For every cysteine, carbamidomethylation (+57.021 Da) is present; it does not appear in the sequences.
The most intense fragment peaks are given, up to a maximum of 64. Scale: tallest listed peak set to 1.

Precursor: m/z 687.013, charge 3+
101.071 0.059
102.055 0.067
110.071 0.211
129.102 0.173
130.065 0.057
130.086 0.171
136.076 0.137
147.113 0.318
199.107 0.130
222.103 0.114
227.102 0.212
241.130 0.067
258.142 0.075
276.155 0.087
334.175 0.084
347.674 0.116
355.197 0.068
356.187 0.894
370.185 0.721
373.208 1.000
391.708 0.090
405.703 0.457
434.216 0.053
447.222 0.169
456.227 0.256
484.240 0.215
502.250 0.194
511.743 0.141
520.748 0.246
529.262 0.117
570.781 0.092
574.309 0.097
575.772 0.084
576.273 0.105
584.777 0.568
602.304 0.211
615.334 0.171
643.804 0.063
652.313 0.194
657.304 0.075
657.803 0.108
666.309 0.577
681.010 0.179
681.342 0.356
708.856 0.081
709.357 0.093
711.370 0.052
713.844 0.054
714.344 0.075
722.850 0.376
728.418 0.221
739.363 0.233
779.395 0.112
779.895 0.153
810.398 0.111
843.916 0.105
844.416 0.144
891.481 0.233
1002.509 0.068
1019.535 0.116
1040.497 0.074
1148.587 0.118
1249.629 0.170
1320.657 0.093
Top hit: TRTGWHATEQYLIEPEK (99%)
Mods: none | Molecular formula: C92H139N25O29 | Source protein: Dimethylglycine dehydrogenase, mitochondrial (DMGDH, Q9UI17) | Residues: 152-168 | Observed mass: 2058.017 Da
Peak assignments: 101.071 Imm-Q; 102.055 Imm-E; 110.071 Imm-H; 129.102 y1-H2O; 130.086 y1-NH3; 136.076 Imm-Y; 147.113 y1; 199.107 int EP-CO; 227.102 int EP; 241.130 b2-NH3; 258.142 y2-H2O; 276.155 y2; 355.197 y3-H2O; 370.185 b6++; 373.208 y3; 405.703 b7++; 447.222 b8-H2O++; 456.227 b8++; 484.240 y4-H2O; 502.250 y4; 511.743 b9-H2O++; 520.748 b9++; 574.309 a5; 575.772 b10-H2O++; 576.273 b10-H2O++ isotope; 584.777 b10++; 602.304 b5; 615.334 y5; 657.304 b11-H2O++; 657.803 b11-H2O++ isotope; 666.309 b11++; 681.010 p-H2O+++; 681.342 p-NH3+++; 711.370 a6; 713.844 b12-H2O++; 714.344 b12-NH3++; 722.850 b12++; 728.418 y6; 739.363 b6; 779.395 b13++; 779.895 b13++ isotope; 810.398 b7; 843.916 b14++; 844.416 b14++ isotope; 891.481 y7; 1002.509 y8-NH3; 1019.535 y8; 1040.497 b9; 1148.587 y9; 1249.629 y10; 1320.657 y11

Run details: Taxon: Homo sapiens. Recorded for this sample: method: Q Exactive, LC-MS/MS. Precursor fragmentation: HCD.